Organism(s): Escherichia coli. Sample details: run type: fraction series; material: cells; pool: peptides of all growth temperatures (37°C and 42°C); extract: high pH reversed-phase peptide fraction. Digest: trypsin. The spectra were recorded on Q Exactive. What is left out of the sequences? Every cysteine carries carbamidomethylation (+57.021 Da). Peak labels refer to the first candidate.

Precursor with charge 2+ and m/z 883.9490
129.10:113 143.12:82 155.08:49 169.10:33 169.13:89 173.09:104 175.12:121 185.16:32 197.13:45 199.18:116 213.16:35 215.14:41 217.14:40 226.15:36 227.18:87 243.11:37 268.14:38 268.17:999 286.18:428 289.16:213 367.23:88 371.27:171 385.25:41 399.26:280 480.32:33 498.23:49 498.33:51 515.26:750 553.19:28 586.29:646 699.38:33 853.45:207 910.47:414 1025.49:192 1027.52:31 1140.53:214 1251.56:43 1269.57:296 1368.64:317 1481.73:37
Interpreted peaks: y1 +R = 175.12, y2 +N = 289.16, y4 +PE = 515.26, y5 +A = 586.29, y6 +I = 699.38, y8 +PG = 853.45, y9 +G = 910.47, y10 +D = 1025.49, y11 +D = 1140.53, y12 +E = 1269.57, y13 +V = 1368.64, y14 +I = 1481.73, b2 +AT = 173.09, b3 +L = 286.18, b4 +I = 399.26, b5 +V = 498.33, y4-NH3 = 498.23, y12-H2O = 1251.56, b2-H2O = 155.08, b3-H2O = 268.17, b5-H2O = 480.32, a4 = 371.27, internal AP = 169.10, internal IV-CO = 185.16, internal TL-H2O = 197.13, internal LI-CO = 199.18, internal IV = 213.16, internal TL = 215.14, internal LI = 227.18
Possible sequences:
1) ATLIVEDDGPGIAPENR, 99%
Chemical formula: C75H123N21O28
Theoretical neutral mass: 1765.8846 Da
Precursor mass error: -0.7 ppm
Intensity explained: 91%
Backbone bonds with an ion: 13 of 16
Protein match: Sensor protein RstB (rstB, P18392)
Residues: 350-366
Observed mass: 1765.883 Da